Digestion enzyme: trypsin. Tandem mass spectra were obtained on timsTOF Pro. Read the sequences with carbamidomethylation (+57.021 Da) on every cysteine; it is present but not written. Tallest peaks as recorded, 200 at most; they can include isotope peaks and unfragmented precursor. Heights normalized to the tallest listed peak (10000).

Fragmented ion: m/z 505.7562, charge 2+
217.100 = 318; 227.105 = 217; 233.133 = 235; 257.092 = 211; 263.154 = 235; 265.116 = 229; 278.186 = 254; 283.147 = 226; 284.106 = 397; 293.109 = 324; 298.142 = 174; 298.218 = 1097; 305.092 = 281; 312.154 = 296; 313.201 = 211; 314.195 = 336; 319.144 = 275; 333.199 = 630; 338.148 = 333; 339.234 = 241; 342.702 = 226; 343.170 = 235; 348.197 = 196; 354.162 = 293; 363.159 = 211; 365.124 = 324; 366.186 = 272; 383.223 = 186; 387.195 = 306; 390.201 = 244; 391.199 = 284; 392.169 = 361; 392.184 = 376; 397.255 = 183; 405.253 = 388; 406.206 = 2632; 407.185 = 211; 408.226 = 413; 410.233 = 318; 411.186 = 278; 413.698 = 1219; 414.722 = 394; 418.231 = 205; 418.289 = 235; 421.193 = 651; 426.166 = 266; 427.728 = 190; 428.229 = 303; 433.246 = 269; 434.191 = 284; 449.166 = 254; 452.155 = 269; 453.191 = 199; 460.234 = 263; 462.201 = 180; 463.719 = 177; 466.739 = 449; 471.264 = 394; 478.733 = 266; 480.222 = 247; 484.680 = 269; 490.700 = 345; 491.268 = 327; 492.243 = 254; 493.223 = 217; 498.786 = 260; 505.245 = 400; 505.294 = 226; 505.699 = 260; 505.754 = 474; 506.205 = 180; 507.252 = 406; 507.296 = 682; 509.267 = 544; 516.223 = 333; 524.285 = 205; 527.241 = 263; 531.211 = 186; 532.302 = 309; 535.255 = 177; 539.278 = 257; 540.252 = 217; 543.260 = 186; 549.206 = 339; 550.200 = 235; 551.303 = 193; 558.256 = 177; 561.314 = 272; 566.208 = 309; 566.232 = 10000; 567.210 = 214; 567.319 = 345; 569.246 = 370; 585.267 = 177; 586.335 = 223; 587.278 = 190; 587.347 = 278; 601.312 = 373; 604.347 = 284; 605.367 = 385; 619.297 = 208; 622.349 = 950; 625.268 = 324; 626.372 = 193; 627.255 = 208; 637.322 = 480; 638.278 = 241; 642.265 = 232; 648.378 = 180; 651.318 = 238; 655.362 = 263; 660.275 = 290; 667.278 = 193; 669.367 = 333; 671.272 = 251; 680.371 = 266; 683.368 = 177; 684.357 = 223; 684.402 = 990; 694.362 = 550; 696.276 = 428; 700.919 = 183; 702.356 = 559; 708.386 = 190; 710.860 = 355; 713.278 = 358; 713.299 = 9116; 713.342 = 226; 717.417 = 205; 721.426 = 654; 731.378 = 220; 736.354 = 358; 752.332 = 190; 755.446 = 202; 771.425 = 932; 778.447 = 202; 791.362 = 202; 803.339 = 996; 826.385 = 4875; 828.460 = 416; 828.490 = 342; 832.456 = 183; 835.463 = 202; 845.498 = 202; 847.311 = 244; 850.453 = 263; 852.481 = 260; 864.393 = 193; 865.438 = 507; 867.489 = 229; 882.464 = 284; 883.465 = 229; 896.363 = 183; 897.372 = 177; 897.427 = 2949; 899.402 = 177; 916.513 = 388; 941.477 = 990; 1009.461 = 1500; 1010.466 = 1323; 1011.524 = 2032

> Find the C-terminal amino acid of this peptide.
Arginine, R.

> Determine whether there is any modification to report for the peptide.
No, there is none to report.

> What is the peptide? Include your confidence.
1. LALFCGSSR (99%)

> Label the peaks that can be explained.
298.218 [b_3]; 305.092 [int. CGS]; 406.206 [y_4]; 413.698 [y_7 2+]; 421.193 [int. LFC]; 549.206 [y_5-NH3]; 566.232 [y_5]; 696.276 [y_6-NH3]; 713.299 [y_6]; 826.385 [y_7]; 897.427 [y_8]

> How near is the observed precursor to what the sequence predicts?
Referenced to the computed m/z of 505.7580, the error is -3.6 ppm.

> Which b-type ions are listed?
b3.